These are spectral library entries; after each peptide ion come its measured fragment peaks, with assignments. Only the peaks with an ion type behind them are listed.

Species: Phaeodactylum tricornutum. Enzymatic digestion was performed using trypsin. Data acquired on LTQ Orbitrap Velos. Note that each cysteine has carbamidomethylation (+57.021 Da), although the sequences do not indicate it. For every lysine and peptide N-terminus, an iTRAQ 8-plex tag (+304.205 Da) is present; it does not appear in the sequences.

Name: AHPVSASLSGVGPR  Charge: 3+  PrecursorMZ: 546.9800
110.071 : 11 imm(H)
169.133 : 17 int. PV-CO
197.127 : 10 int. PV
257.155 : 29 b2++
305.681 : 17 b3++
355.216 : 48 b4++
376.244 : 24 b1
389.726 : 9 b5-H2O++
398.731 : 15 b5++
434.250 : 14 b6++
468.760 : 22 b7-H2O++
477.766 : 14 b7++
485.317 : 16 a2
540.973 : 13 p-H2O+++
563.812 : 47 y12++
572.312 : 25 y6
685.400 : 12 y7
772.427 : 25 y8
843.465 : 19 y9
930.496 : 100 y10
1029.562 : 15 y11
1126.627 : 10 y12
Estimated probability: 99%

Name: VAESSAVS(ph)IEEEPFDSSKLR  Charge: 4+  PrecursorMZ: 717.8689
404.277 : 18 b1
447.786 : 13 y5++
475.320 : 10 b2
604.351 : 21 b3
627.357 : 96 y8++
691.875 : 16 y9++
692.383 : 21 y9++ M+1
756.400 : 52 y10++
778.428 : 24 b5
811.913 : 16 y11-H2O++
820.920 : 100 y11++
849.456 : 43 b6
877.462 : 13 y12++
911.976 : 29 y13-H3PO4++
948.525 : 12 b7
961.498 : 22 y14-H3PO4++
1017.550 : 27 b8-H3PO4
Estimated probability: 99%

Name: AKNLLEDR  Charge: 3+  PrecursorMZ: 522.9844
175.118 : 100 y1
273.119 : 15 y2-NH3
290.144 : 58 y2
376.244 : 59 b1
461.795 : 33 b3++
518.337 : 32 b4++
532.269 : 16 y4
574.880 : 14 b5++
639.402 : 13 b6++
696.911 : 16 b7++
697.414 : 20 b7++ M+1
759.396 : 20 y6
Estimated probability: 99%

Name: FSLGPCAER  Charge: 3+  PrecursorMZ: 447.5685
102.054 : 12 imm(E)
175.118 : 82 y1
305.208 : 23 cleaved tag
316.643 : 63 y5++
375.195 : 30 y3
424.281 : 13 a1
452.277 : 57 b1
511.314 : 14 a2
521.299 : 65 b2-H2O
535.227 : 67 y4
539.309 : 67 b2
632.277 : 88 y5
689.302 : 100 y6
709.409 : 13 b4
802.393 : 11 y7
Estimated probability: 99%

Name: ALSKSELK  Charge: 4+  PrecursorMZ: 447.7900
102.055 : 13 imm(E)
199.071 : 9 int. SE-H2O
217.082 : 11 int. SE
282.704 : 11 y2++
305.209 : 26 cleaved tag
376.246 : 68 b1
451.313 : 100 y1
489.329 : 26 b2
504.833 : 71 b4++
539.341 : 28 b5-H2O++
548.347 : 33 b5++
564.398 : 59 y2
612.869 : 64 b6++
650.408 : 8 y6++
693.435 : 10 y3
780.469 : 12 y4
Estimated probability: 99%